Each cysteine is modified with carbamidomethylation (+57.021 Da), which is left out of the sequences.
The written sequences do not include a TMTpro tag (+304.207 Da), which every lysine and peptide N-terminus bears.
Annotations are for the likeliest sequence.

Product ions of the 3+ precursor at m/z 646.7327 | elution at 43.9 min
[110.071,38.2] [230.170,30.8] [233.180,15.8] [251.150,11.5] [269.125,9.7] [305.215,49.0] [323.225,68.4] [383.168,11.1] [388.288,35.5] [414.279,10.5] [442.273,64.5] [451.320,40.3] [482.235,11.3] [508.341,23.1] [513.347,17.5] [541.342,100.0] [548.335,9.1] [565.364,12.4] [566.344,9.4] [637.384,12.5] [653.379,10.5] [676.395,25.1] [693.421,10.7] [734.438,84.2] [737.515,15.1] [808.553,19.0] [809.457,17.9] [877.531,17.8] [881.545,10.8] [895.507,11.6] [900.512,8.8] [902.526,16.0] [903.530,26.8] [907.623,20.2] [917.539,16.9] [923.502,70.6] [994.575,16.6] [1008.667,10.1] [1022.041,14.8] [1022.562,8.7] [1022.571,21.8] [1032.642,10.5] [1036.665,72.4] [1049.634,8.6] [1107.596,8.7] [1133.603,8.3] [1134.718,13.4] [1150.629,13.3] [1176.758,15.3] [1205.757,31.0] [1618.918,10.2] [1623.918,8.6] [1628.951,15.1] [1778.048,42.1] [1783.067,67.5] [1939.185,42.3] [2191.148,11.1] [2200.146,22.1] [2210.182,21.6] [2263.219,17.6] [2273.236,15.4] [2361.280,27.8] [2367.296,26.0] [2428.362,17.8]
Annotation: 451.320 is y1 +K; 508.341 is y2 +G; 637.384 is y3 +E; 734.438 is y4 +P; 902.526 is y6 +PA; 737.515 is b1 +K; 808.553 is b2 +A; 907.623 is b3 +V; 1036.665 is b4 +E; 1008.667 is a4; 305.215 is tag ion
First choice: KAVEPAPEGK (0.99)
Modifications: only the fixed ones
Monoisotopic mass: 1937.1767 Da
Error: -0.2 ppm
Intensity explained: 23%
Stretches of unproven order: P5-A6

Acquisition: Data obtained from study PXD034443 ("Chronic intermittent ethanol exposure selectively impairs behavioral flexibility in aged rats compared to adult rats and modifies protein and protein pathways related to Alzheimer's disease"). This one is from Rattus norvegicus. Sample details: material: hippocampus; time: young adult (8 weeks old at start); tmt mix: ethanol gavage and water gavage rats; fraction: 6. Peptides were produced with trypsin as the protease. MS/MS acquired on Q Exactive HF.